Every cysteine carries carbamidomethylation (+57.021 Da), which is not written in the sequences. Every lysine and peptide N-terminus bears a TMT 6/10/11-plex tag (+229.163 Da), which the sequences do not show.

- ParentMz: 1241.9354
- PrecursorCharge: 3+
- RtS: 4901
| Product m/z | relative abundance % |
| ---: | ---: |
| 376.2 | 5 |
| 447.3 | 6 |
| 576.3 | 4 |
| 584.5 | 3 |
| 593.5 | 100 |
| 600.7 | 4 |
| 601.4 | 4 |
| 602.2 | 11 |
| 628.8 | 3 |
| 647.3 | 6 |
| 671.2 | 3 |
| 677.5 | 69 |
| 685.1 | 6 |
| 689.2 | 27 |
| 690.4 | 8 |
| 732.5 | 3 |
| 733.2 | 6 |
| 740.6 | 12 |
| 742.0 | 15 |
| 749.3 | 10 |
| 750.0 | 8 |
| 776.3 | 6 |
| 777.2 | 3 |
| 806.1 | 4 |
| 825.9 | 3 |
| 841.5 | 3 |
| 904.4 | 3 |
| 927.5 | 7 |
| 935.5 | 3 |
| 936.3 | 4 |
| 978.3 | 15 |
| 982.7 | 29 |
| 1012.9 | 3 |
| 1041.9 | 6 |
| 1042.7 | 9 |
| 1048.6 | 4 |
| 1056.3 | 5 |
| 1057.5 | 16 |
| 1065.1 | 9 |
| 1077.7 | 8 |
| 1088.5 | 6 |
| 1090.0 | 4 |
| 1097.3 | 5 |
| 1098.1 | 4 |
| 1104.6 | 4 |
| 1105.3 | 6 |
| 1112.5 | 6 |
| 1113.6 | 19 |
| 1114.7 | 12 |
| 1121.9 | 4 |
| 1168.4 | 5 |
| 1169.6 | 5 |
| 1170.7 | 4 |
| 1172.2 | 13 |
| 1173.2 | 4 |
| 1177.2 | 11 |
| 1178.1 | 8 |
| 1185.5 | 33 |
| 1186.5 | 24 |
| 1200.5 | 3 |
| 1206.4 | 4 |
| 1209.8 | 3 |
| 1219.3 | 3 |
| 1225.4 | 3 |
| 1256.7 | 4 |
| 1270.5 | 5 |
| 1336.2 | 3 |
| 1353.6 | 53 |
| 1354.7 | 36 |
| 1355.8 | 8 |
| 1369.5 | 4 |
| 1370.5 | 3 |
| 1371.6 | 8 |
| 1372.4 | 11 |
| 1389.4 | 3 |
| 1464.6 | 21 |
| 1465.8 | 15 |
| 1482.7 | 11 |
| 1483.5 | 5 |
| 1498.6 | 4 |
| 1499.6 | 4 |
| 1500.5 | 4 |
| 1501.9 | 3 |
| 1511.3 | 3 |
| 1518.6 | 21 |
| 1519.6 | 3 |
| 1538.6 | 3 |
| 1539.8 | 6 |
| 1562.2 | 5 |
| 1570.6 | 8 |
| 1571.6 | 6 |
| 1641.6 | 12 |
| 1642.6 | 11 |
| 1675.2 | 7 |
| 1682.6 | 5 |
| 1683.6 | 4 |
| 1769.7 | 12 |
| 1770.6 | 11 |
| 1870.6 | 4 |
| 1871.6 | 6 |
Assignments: no ion series assigned
Peptide candidates: unassigned
Precursor neutral mass: 3722.784 Da

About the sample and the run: Organism: Mus musculus. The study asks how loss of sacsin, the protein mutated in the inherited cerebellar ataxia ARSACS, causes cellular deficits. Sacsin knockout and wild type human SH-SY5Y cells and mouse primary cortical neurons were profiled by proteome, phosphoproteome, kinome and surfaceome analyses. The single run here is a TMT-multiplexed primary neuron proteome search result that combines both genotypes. Proteins were cut into peptides with trypsin. Acquired with CID fragmentation. Low-resolution MS/MS; allow 0.5 m/z on fragment masses.